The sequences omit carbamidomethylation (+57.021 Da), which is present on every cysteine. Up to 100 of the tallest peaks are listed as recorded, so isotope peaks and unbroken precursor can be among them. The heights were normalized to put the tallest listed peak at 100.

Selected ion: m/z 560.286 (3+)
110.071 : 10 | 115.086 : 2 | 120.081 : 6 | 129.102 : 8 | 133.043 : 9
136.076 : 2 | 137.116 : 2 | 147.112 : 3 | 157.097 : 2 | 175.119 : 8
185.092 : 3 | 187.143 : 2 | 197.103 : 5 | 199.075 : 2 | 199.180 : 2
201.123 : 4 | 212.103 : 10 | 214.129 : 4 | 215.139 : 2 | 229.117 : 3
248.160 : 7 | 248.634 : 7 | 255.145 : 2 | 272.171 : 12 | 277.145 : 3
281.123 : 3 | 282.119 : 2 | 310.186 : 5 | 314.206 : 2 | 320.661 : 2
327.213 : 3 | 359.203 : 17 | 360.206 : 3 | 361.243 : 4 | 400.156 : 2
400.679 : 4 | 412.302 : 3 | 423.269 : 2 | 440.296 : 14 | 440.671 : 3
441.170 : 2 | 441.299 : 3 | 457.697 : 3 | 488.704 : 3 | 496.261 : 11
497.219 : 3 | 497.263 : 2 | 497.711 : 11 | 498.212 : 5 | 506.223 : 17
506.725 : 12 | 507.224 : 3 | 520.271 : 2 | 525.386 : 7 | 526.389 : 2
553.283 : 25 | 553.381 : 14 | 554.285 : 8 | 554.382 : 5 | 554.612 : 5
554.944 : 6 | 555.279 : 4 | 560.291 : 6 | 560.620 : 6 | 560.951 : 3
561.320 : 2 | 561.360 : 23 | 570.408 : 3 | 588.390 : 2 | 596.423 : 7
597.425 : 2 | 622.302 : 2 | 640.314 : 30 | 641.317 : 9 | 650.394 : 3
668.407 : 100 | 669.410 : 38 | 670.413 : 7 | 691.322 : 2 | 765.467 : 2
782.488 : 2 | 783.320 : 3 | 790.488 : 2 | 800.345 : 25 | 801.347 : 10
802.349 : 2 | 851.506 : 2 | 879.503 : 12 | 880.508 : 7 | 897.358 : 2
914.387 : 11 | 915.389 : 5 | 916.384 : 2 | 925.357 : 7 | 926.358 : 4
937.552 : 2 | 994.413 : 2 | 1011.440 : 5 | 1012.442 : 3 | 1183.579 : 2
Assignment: GRLLIDPNCSGHSPR, 0.99
PTMs: only the fixed ones
Chemical formula: C69H115N25O22S
Theoretical neutral mass: 1677.8369 Da
Intensity explained: 81%
Bond coverage: 13 of 14
Protein match: Microprocessor complex subunit DGCR8 (DGCR8, Q8WYQ5)
Order taken from the database: G1-R2
Marked peaks: 110.071 = imm. H, 133.043 = imm. C(cam), 157.097 = int SP-CO, 175.119 = y1, 185.092 = int SP, 197.103 = b2-NH3, 201.123 = int ID-CO, 212.103 = int PN, 214.129 = b2, 229.117 = int ID, 248.634 = y4²⁺, 255.145 = y2-NH3, 272.171 = y2, 277.145 = y5²⁺, 282.119 = int SGH, 310.186 = b3-NH3, 320.661 = y6²⁺, 327.213 = b3, 359.203 = y3, 360.206 = y3 M+1, 400.679 = y7²⁺, 412.302 = a4, 423.269 = b4-NH3, 440.296 = b4, 441.299 = b4 M+1, 457.697 = y8²⁺, 496.261 = y4, 497.219 = y9-H2O²⁺, 497.263 = y4 M+1, 497.711 = y9-NH3²⁺, 498.212 = y9-NH3²⁺ M+1, 506.223 = y9²⁺, 506.725 = y9²⁺ M+1, 507.224 = y9²⁺ M+2, 520.271 = b9²⁺, 525.386 = a5, 526.389 = a5 M+1, 553.283 = y5, 553.381 = b5, 554.285 = y5 M+1, 554.382 = b5 M+1, 554.612 = p-NH3³⁺, 554.944 = p-NH3³⁺ M+1, 555.279 = p-NH3³⁺ M+2, 622.302 = y6-H2O, 640.314 = y6, 641.317 = y6 M+1, 650.394 = b6-H2O, 668.407 = b6, 669.410 = b6 M+1, 670.413 = b6 M+2, 783.320 = y7-NH3, 800.345 = y7, 801.347 = y7 M+1, 802.349 = y7 M+2, 851.506 = a8, 879.503 = b8, 880.508 = b8 M+1, 897.358 = y8-NH3, 914.387 = y8, 915.389 = y8 M+1, 916.384 = y8 M+2, 994.413 = y9-NH3, 1011.440 = y9, 1012.442 = y9 M+1, 1183.579 = b11

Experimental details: The sample was prepared from Homo sapiens. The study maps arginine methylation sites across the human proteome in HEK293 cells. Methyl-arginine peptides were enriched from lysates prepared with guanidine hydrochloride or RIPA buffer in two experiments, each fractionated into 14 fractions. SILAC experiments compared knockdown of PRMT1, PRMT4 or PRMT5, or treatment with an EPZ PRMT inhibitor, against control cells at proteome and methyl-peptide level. Experimental condition: strain: HEK293; material: cells; extract: total proteome; method: SILAC labelling; fraction: 04. Protease used: trypsin. Spectra were acquired by HCD fragmentation.